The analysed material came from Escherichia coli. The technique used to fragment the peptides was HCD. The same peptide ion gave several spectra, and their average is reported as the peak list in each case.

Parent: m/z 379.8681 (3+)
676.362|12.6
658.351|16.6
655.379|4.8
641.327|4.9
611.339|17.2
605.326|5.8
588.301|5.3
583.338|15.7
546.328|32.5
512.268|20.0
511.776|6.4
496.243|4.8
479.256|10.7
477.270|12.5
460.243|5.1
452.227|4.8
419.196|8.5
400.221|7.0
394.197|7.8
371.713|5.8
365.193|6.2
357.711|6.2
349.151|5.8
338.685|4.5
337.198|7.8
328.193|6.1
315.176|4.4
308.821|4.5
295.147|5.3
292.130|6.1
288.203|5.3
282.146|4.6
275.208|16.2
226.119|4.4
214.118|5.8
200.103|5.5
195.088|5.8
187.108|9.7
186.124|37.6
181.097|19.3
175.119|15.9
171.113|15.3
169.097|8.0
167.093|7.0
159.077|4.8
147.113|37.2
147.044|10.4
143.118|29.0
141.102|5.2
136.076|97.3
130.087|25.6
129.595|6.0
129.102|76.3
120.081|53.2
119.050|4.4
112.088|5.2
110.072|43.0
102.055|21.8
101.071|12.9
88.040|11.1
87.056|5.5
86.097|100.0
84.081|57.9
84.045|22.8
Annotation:
147.113 → y1
275.208 → y2
477.270 → y4
605.326 → y5
676.362 → y6
338.685 → y6^2
292.130 → b2
349.151 → b3
496.243 → b9^2
129.102 → y1-H2O
130.087 → y1-NH3
129.595 → y2-NH3^2
187.108 → y3-NH3^2
460.243 → y4-NH3
588.301 → y5-NH3
658.351 → y6-H2O
479.256 → y9-NH3^2
400.221 → int LAQS
84.045 → immonium Q-NH3
84.081 → immonium K-NH3
86.097 → immonium L/I
88.040 → immonium D
101.071 → immonium Q
136.076 → immonium Y
First choice: YQGLAQSDKK
Assignment confidence: 0.99
Mods: none
Formula: C49H80N14O17
Calculated monoisotopic mass: 1136.5826 Da
Matched intensity: 54%
Cleavages seen: 7 of 9
Taxon: Escherichia coli
Order taken from the database: Y1-Q2, S7-D8